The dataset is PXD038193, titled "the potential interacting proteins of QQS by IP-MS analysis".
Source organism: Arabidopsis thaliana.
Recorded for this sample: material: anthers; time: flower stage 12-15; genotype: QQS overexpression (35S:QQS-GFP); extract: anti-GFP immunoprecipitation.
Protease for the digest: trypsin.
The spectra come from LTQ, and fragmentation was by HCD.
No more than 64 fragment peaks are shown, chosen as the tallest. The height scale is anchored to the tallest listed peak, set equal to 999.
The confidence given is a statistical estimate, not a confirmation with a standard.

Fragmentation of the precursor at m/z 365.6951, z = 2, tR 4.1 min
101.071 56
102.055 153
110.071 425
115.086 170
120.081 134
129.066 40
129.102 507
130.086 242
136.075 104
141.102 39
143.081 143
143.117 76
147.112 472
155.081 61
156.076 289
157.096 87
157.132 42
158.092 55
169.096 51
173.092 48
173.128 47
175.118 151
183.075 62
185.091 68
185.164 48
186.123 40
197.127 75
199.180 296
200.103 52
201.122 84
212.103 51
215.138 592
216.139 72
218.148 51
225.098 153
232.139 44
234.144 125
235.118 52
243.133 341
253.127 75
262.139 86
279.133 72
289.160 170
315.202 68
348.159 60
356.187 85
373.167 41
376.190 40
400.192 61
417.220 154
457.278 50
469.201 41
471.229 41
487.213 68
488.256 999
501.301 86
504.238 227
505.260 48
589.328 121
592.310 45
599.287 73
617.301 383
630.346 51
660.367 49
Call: LEAQGGR
Estimated confidence: high, 99%
Other possibilities: none in contention
Modified residues: none
Chemical formula: C29H51N11O11
Precursor mass error: -1.8 ppm
Share of listed intensity explained: 37%
Cleavages seen: 6 of 6
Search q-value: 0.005
Stretches of unproven order: none
Fragment matches: 175.118 y1, 232.139 y2, 289.160 y3, 417.220 y4, 488.256 y5, 617.301 y6, 243.133 b2, 158.092 y1-NH3, 400.192 y4-NH3, 471.229 y5-NH3, 599.287 y6-H2O, 215.138 a2, 101.071 imm(Q), 102.055 imm(E)